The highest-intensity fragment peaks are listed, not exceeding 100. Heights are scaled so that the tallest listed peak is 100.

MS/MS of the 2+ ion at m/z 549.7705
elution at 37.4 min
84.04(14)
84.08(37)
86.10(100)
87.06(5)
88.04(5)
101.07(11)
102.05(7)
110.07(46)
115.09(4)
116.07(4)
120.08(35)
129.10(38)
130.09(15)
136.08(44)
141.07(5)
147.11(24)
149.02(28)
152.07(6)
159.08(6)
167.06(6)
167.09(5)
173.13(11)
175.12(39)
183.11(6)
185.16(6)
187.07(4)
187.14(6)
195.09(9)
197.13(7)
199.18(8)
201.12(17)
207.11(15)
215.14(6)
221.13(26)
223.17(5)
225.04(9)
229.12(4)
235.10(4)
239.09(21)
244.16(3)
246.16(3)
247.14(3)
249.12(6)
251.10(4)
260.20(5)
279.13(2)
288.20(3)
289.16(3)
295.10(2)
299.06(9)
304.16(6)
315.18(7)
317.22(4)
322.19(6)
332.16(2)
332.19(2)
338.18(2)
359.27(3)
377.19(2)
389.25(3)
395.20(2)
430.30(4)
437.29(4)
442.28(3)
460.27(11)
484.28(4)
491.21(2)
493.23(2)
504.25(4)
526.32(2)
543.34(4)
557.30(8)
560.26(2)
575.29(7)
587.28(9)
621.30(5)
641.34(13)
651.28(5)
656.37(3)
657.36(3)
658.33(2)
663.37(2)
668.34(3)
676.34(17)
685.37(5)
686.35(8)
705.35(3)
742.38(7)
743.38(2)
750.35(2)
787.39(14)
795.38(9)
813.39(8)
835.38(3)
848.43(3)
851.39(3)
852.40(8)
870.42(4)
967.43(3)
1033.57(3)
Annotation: y(1) +R (175.12), y(3) +WV (460.27), y(4) +D (575.29), y(5) +T (676.34), y(6) +H (813.39), y(7) +G (870.42), y(8) 2+ +D (493.23), b(2) +LD (229.12), y(5)-H2O (658.33), y(6)-H2O (795.38), y(7)-H2O (852.40), y(8)-H2O (967.43), a(2) (201.12), L/I immonium (86.10), D immonium (88.04), H immonium (110.07)
Plausible peptides:
- LDGHTDWVR 0.99
PTMs: none; Molecular formula: C48H71N15O15; Theoretical neutral mass: 1097.5254 Da; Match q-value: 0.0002

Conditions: Sample species: Schistosoma mansoni. Conditions of this sample: material: male posterior third (back end); time: adult, 45 days after mouse infection; sex: male. enzyme=trypsin.